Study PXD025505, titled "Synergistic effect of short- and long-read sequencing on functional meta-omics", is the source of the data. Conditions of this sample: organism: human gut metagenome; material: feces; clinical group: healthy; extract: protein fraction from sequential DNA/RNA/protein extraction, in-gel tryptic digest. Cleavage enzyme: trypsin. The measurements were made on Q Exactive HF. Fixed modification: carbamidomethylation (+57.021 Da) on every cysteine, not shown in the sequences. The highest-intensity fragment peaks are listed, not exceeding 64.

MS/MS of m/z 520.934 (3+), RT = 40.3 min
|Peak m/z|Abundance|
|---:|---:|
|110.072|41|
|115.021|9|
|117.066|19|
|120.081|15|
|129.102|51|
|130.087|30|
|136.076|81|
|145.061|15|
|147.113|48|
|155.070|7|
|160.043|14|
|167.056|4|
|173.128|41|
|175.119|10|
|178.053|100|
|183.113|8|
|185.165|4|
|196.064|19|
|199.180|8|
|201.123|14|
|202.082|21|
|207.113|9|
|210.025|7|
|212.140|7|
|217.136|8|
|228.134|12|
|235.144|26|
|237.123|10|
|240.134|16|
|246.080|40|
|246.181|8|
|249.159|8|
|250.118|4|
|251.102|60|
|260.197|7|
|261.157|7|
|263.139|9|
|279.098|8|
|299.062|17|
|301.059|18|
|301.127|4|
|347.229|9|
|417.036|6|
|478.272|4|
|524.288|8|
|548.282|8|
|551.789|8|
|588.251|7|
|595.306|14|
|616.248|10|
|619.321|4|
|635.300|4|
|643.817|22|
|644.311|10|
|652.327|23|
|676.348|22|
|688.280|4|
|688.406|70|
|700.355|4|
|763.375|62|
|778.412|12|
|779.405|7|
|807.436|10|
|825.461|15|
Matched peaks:
imm(H): 110.072
a2: 117.066
y1-H2O: 129.102
y1-NH3: 130.087
imm(Y): 136.076
b2: 145.061
y1: 147.113
b3-H2O: 240.134
y2: 246.181
y3: 347.229
y4: 478.272
y9++: 551.789
y10++: 595.306
y11-NH3++: 643.817
y11++: 652.327
y6: 688.406
y12-NH3++: 700.355
y7: 825.461
Interpretation: GSLNSNYHPLMTVK 99%
Molecular formula: C68H109N19O21S | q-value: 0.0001 | Order taken from the database: G1-S2, N6-Y7, P9-L10
Likely interfering peptide: DYSGAEIMR, 2+, precursor 521.24. Ions: y1 175.119, b2 279.098, y4 548.282, y5 619.321, y6 676.348, y7 763.375